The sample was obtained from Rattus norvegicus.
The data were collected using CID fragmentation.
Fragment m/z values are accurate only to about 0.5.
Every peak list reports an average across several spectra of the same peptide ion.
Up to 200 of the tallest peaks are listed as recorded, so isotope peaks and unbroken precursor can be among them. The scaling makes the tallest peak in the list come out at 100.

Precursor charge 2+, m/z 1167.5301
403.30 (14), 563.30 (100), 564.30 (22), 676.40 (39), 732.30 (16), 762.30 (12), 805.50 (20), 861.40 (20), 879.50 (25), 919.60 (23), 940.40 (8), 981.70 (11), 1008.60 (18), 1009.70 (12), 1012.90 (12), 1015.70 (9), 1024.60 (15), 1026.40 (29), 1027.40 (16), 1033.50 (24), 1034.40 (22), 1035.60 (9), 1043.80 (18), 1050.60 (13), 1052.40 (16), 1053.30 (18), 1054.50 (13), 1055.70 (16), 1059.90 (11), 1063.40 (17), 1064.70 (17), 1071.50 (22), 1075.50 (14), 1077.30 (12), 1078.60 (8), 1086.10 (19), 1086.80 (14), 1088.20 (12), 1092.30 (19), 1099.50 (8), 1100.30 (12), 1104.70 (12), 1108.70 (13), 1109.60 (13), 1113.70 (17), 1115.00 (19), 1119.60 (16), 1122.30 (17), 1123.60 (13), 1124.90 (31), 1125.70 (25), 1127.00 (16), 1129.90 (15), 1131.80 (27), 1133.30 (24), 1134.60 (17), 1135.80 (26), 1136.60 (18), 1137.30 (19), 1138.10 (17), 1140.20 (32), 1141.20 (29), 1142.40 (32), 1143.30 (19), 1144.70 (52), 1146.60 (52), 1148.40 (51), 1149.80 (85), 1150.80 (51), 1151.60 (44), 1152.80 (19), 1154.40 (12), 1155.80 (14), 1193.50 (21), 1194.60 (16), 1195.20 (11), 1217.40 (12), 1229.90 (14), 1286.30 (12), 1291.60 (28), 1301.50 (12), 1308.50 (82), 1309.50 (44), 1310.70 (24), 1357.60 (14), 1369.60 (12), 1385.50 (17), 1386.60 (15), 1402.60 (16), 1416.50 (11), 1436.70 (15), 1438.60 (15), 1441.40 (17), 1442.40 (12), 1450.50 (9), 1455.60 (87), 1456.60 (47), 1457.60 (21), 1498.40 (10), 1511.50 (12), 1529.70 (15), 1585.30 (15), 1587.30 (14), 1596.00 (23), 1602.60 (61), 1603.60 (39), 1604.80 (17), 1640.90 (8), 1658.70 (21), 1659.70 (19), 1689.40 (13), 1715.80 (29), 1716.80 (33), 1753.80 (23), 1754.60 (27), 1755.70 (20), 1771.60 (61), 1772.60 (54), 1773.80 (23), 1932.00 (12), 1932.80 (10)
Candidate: ADVSFVLFFDC[Carbamidomethyl]NNEIC[Carbamidomethyl]IDR (prob. 0.99)
Calculated monoisotopic mass: 2333.0457 Da
Matched intensity: 38%
Protein's organism: Rattus norvegicus
Stretches of unproven order: A1-S4, F5-V6, I17-R19
Ion assignments:
403.30 y3
563.30 y4
564.30 y4 13C
676.40 y5
732.30 b7
805.50 y6
861.40 b8-H2O
879.50 b8
919.60 y7
981.70 y15++
1026.40 b9
1027.40 b9 13C
1033.50 y8
1193.50 y9
1194.60 y9 13C
1301.50 b11
1308.50 y10
1309.50 y10 13C
1455.60 y11
1456.60 y11 13C
1529.70 b13
1602.60 y12
1603.60 y12 13C
1640.90 b14-H2O
1658.70 b14
1659.70 b14 13C
1715.80 y13
1716.80 y13 13C
1753.80 b15-H2O
1771.60 b15
1772.60 b15 13C
1932.00 b16
1932.80 b16 13C